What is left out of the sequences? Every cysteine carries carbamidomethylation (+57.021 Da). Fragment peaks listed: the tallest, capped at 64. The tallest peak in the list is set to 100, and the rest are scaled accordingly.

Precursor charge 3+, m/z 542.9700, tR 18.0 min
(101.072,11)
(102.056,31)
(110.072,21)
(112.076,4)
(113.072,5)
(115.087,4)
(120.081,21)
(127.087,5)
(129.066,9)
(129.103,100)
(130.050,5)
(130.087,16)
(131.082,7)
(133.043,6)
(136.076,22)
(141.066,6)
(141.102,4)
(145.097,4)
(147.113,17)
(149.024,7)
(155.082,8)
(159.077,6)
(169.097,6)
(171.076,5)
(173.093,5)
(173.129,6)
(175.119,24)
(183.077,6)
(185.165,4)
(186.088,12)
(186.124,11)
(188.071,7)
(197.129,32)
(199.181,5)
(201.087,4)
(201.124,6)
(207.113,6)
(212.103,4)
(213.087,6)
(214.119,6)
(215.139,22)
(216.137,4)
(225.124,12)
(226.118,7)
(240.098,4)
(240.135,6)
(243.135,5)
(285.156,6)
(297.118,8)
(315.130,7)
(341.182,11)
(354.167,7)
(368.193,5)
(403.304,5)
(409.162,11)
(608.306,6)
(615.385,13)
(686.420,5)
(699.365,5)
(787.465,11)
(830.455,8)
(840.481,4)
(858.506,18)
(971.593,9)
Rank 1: ELEANVLATAPDKKK - 90%
Mods: none
Elemental formula: C71H123N19O24
Calculated monoisotopic mass: 1625.8988 Da
Error: -6.5 ppm
Share of listed intensity explained: 45%
Bonds covered: 8 of 14
Protein match: Structural maintenance of chromosomes protein 4 (SMC4, Q9NTJ3)
Residues the ladder does not order: E1-L2, E3-V6, P11-D12
Annotated peaks:
147.113: y1
403.304: y3
615.385: y5
686.420: y6
787.465: y7
858.506: y8
971.593: y9
243.135: b2
129.103: y1-18
130.087: y1-17
225.124: b2-18
354.167: b3-18
102.056: a1
215.139: a2
285.156: int(ANV)
297.118: int(EAN-18)
315.130: int(EAN)
341.182: int(PDK)

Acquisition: Sample source (organism): Homo sapiens. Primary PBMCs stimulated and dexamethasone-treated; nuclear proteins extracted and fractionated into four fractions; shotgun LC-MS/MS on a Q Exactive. Sample details: material: peripheral blood mononuclear cells; treatment: inflammatory stimulation plus dexamethasone; extract: nuclear proteins; method: Q Exactive LC-MS/MS. Digestion protease: trypsin. Precursors were fragmented using HCD.